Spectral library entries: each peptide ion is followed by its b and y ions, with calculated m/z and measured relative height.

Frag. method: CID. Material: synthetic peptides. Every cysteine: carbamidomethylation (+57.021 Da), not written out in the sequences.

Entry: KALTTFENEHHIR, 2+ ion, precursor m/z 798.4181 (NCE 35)
	288.203 (14) y2
	313.223 (6) b3
	396.219 (12) b7²⁺
	414.271 (8) b4
	425.262 (35) y3
	453.240 (2) b8²⁺
	515.319 (10) b5
	541.262 (4) y8²⁺
	562.321 (76) y4
	586.291 (4) b10²⁺
	591.786 (8) y9²⁺
	642.310 (31) y10²⁺
	654.820 (2) b11²⁺
	662.387 (10) b6
	691.363 (18) y5
	698.852 (65) y11²⁺
	711.362 (14) b12²⁺
	734.371 (100) y12²⁺
	791.430 (16) b7
	805.406 (33) y6
	905.473 (8) b8
	934.449 (59) y7
	1034.515 (29) b9
	1081.517 (69) y8
	1171.574 (31) b10
	1182.565 (59) y9
	1283.613 (41) y10
	1308.633 (20) b11
	1396.697 (8) y11
	1421.717 (22) b12
	1467.734 (6) y12

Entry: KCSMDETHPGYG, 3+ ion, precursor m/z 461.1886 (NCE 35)
	239.103 (4) y2
	289.133 (2) b2
	311.620 (15) b5²⁺
	316.145 (5) y6²⁺
	376.165 (27) b3
	380.667 (5) y7²⁺
	393.177 (23) y4
	426.665 (35) b7²⁺
	438.180 (11) y8²⁺
	495.194 (29) b8²⁺
	503.700 (1) y9²⁺
	507.205 (12) b4
	530.236 (8) y5
	543.721 (3) b9²⁺
	547.216 (1) y10²⁺
	572.232 (16) b10²⁺
	622.232 (11) b5
	627.232 (14) y11²⁺
	631.283 (25) y6
	653.763 (100) b11²⁺
	751.275 (3) b6
	760.326 (7) y7
	875.353 (3) y8

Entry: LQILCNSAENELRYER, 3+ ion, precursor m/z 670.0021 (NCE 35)
	242.150 (7) b2
	355.234 (4) b3
	468.318 (1) b4
	590.291 (2) y9²⁺
	633.807 (2) y10²⁺
	690.829 (5) y11²⁺
	771.391 (21) b13²⁺
	827.386 (43) y13²⁺
	883.928 (100) y14²⁺
	947.957 (2) y15²⁺

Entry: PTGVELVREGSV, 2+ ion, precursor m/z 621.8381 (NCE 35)
	199.108 (8) b2
	205.118 (3) y2
	256.129 (8) b3
	262.140 (2) y3
	355.198 (29) b4
	380.222 (4) y7²⁺
	391.182 (7) y4
	426.751 (6) b8²⁺
	444.743 (3) y8²⁺
	484.240 (26) b5
	491.272 (20) b9²⁺
	494.277 (5) y9²⁺
	519.783 (16) b10²⁺
	522.788 (9) y10²⁺
	547.283 (75) y5
	563.299 (96) b11²⁺
	573.312 (31) y11²⁺
	597.324 (35) b6
	646.352 (52) y6
	696.393 (22) b7
	759.436 (60) y7
	852.494 (22) b8
	888.479 (100) y8
	981.536 (8) b9
	987.547 (8) y9
	1038.558 (11) b10
	1044.568 (60) y10
	1125.590 (3) b11
	1145.616 (19) y11

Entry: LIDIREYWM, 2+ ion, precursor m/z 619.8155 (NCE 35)
	227.175 (21) b2
	336.138 (44) y2
	342.202 (23) b3
	370.719 (3) b6²⁺
	392.676 (4) y5²⁺
	452.250 (5) b7²⁺
	455.286 (23) b4
	499.201 (11) y3
	545.290 (100) b8²⁺
	563.273 (14) y8²⁺
	611.388 (66) b5
	740.430 (12) b6
	784.345 (17) y5
	897.429 (13) y6
	903.493 (87) b7
	1012.456 (100) y7
	1089.573 (76) b8
	1125.540 (3) y8

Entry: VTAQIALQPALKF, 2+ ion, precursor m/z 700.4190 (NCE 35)
	294.181 (24) y2
	400.219 (5) b4
	407.265 (4) y3
	478.302 (4) y4
	500.813 (1) y9²⁺
	513.303 (14) b5
	564.842 (3) y10²⁺
	575.355 (54) y5
	584.340 (12) b6
	600.361 (5) y11²⁺
	617.880 (52) b12²⁺
	650.885 (8) y12²⁺
	816.498 (17) y7
	825.483 (60) b8
	887.535 (30) y8
	922.536 (5) b9
	993.573 (11) b10
	1000.619 (9) y9
	1106.657 (100) b11
	1128.678 (2) y10
	1199.715 (3) y11
	1234.752 (1) b12

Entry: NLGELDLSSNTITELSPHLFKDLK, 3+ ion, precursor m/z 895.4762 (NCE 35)
	285.156 (2) b3
	414.198 (6) b4
	499.295 (1) y8²⁺
	527.282 (4) b5
	542.811 (2) y9²⁺
	599.353 (1) y10²⁺
	642.309 (4) b6
	650.387 (1) y5
	714.398 (4) y12²⁺
	755.393 (4) b7
	770.940 (2) y13²⁺
	821.464 (1) y14²⁺
	842.425 (5) b8
	878.486 (15) y15²⁺
	922.002 (25) y16²⁺
	965.518 (52) y17²⁺
	997.583 (2) y8
	1022.060 (31) y18²⁺
	1043.500 (3) b10
	1079.573 (72) y19²⁺
	1084.615 (2) y9
	1136.115 (66) y20²⁺
	1200.636 (16) y21²⁺
	1213.116 (6) b22²⁺
	1229.147 (100) y22²⁺
	1269.658 (1) b23²⁺

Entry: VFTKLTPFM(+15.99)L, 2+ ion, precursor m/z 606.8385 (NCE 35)
	247.144 (6) b2
	279.137 (6) y2
	295.189 (1) b5²⁺
	345.713 (1) b6²⁺
	348.192 (2) b3
	426.206 (3) y3
	433.246 (1) y7²⁺
	467.773 (2) b8²⁺
	476.287 (10) b4
	483.770 (6) y8²⁺
	523.258 (84) y4
	541.291 (64) b9²⁺
	557.304 (9) y9²⁺
	589.371 (100) b5
	624.306 (20) y5
	690.419 (86) b6
	737.390 (4) y6
	787.471 (3) b7
	865.485 (3) y7
	934.540 (10) b8
	966.533 (27) y8
	1081.575 (4) b9

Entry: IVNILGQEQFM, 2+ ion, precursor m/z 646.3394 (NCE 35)
	213.160 (2) b2
	297.127 (23) y2
	327.203 (20) b3
	425.185 (12) y3
	440.287 (42) b4
	553.371 (84) b5
	554.228 (60) y4
	610.392 (24) b6
	682.286 (15) y5
	738.451 (45) b7
	739.308 (100) y6
	852.392 (74) y7
	867.493 (11) b8
	965.476 (10) y8
	995.552 (40) b9
	1079.519 (2) y9
	1142.620 (36) b10

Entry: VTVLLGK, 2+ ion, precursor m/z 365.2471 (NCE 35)
	201.123 (61) b2
	204.134 (6) y2
	265.189 (2) y5²⁺
	300.192 (2) b3
	315.713 (1) y6²⁺
	317.218 (11) y3
	413.276 (4) b4
	430.302 (29) y4
	526.360 (3) b5
	529.371 (100) y5
	630.419 (36) y6